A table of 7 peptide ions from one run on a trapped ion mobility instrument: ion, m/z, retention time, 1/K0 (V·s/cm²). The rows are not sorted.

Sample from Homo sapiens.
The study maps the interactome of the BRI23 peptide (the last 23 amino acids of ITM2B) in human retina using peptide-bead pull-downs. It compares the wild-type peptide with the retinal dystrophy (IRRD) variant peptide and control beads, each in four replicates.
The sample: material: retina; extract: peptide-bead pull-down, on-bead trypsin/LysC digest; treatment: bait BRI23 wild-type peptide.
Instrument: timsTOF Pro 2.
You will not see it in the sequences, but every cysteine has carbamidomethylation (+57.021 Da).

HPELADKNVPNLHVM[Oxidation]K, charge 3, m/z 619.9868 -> 1/K0 0.906, RT 18.2 min
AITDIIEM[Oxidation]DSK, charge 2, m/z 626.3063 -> 1/K0 0.934, RT 31.3 min
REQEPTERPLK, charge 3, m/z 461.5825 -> 1/K0 0.763, RT 6.3 min
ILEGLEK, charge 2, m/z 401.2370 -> 1/K0 0.767, RT 16.4 min
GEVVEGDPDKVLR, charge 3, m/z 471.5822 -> 1/K0 0.797, RT 16.1 min
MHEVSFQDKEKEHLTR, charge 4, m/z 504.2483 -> 1/K0 0.783, RT 10.4 min
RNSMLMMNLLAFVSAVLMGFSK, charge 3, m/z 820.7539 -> 1/K0 1.081, RT 42.7 min